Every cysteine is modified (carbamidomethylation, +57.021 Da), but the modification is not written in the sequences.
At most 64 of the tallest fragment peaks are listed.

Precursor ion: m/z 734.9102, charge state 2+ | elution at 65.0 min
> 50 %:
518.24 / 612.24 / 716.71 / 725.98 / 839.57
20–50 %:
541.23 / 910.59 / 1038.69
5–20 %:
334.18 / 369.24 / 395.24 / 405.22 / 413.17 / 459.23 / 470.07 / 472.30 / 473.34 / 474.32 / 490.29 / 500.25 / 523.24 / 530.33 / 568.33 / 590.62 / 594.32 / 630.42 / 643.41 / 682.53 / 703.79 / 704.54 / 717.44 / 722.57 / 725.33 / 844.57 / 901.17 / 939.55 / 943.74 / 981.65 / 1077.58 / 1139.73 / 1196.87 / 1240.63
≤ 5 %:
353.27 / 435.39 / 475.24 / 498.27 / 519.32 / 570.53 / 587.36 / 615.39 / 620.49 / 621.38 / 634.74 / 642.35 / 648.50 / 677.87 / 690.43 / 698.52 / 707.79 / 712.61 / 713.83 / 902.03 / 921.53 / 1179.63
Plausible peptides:
1. GGGTGTGAAPVIAQIAK (near certain, 99%)
Formula: C63H109N19O21 | Bonds covered: 10 of 16 | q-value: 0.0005 | From protein: Cell division protein FtsZ (ftsZ, P17865) | Position in protein: 106-122 | Neutral mass: 1467.806 Da
Ions assigned: 413.17 b6-H2O | 459.23 y4 | 530.33 y5 | 541.23 b8-H2O | 570.53 y12++ | 612.24 b9-H2O | 630.42 b9 | 643.41 y6 | 677.87 y15++ | 725.98 prec-H2O++ | 839.57 y8 | 910.59 y9 | 921.53 b12-H2O | 939.55 b12 | 981.65 y10 | 1038.69 y11 | 1139.73 y12 | 1179.63 y13-NH3 | 1196.87 y13

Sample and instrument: The sample comes from Bacillus subtilis subsp. subtilis str. 168. The sample: strain: 168 trp+; material: cells; extract: trypsin digest; method: LTQ Orbitrap Elite, CID. Digestion was done with trypsin. Tandem mass spectra were obtained by CID. Fragment masses are of low resolution, good to about 0.5 m/z.